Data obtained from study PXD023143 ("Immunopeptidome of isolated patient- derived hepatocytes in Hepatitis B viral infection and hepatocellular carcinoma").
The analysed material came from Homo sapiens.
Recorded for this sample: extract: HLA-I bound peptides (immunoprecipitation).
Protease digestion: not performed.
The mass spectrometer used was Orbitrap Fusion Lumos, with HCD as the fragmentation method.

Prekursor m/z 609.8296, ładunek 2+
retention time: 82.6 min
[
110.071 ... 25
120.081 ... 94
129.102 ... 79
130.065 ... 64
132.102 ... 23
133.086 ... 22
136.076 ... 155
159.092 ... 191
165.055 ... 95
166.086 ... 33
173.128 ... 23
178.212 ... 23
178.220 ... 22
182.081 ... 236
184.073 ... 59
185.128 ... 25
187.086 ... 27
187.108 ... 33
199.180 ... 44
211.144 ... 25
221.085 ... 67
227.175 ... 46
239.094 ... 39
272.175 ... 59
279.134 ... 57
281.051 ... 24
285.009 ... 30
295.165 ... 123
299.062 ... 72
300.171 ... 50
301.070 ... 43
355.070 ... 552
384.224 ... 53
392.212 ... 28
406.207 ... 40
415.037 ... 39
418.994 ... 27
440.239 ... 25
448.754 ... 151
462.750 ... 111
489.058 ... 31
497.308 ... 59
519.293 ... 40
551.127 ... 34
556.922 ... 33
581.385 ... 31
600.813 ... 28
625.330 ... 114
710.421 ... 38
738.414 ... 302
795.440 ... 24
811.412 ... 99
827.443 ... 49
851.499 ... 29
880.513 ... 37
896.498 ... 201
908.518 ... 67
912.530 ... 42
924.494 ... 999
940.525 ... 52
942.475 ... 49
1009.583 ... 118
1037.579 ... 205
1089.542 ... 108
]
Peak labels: y1 (182.081); y2 (295.165); b2 (211.144); b5 (625.330); b6 (738.414); b7 (924.494); b7++ (462.750); b8 (1037.579); b8++ (519.293); a6 (710.421); a7 (896.498); a8 (1009.583); internal-LW-CO (272.175); internal-LW (300.171); internal-PREELW (811.412); imm Y (136.076); imm W (159.092)
Sequences that fit: {"LPREELWIY": "99%"}
Calculated monoisotopic mass: 1217.6445 Da | Bond coverage: 5 of 8 | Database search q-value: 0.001 | Species: Homo sapiens | Neutral mass: 1217.645 Da | Stretches of unproven order: L1-P2, R3-E5